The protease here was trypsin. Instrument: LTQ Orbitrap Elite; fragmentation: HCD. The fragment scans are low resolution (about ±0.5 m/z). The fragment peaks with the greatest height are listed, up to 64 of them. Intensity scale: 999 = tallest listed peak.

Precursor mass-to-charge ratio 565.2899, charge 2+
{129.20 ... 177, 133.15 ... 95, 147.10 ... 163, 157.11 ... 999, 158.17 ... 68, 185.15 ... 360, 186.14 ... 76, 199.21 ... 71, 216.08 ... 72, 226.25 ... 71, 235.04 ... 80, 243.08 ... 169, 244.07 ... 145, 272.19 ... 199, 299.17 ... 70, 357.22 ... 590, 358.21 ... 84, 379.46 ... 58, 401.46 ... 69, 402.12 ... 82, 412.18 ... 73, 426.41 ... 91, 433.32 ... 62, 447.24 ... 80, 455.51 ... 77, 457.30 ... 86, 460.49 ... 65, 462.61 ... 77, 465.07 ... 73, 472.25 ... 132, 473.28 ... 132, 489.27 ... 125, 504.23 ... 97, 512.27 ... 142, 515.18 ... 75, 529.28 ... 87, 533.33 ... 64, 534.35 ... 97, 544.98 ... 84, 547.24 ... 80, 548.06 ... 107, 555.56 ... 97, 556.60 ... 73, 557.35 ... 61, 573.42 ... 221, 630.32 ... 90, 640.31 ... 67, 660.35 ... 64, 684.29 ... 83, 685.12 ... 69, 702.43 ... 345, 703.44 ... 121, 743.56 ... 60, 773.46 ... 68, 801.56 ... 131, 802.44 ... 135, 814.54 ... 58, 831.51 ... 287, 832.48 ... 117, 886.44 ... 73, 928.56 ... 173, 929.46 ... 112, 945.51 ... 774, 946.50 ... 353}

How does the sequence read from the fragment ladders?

In neutral form, the 2+ precursor at m/z 565.2899 has a mass of 1128.565 Da.

Here is the y series, read from the C-terminus and starting from water plus a proton (19.018):
y1 147.10: +128.08 = K/Q
y3 357.22: +210.12 = a gap that could be L/I + P
y4 472.25: +115.03 = D
y5 573.42: +101.17 = T
y6 702.43: +129.01 = E
y7 831.51: +129.08 = E
y8 945.51: +114.00 = N
Step from the final y ion to the whole peptide (MH+): 184.06 = a gap that could be A + L/I, or P + S

Stepping through the b ions from the N-terminus, beginning from a proton (1.007):
b2 185.15: +184.14 = a gap that could be A + L/I, or P + S
b3 299.17: +114.02 = N
b5 557.35: +258.18 = tentatively E + E
b7 773.46: +216.11 = a gap that could be C + L/I, or D + T, or E + S
From the final b ion to the whole peptide (MH+ minus water): 338.10 = a gap that this step does not resolve

Combined: [184.14 Da]NEETD[210.12 Da](K/Q). These steps give only the mass of each gap.

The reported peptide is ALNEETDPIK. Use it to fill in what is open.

- AL: calculated 184.121, observed 184.14
- PI: calculated 210.137, observed 210.12
The whole peptide comes to 1128.566 Da, against 1128.565 measured.

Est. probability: 0.99
Peak assignments:
y1-H2O: 129.20
y1: 147.10
a2: 157.11
b2: 185.15
b3: 299.17
y3: 357.22
y3 isotope: 358.21
y4: 472.25
y8++: 473.28
b5: 557.35
y5: 573.42
b6-H2O: 640.31
y6: 702.43
y6 isotope: 703.44
b7: 773.46
y7-NH3: 814.54
y7: 831.51
y7 isotope: 832.48
y8-NH3: 928.56
y8-NH3 isotope: 929.46
y8: 945.51
y8 isotope: 946.50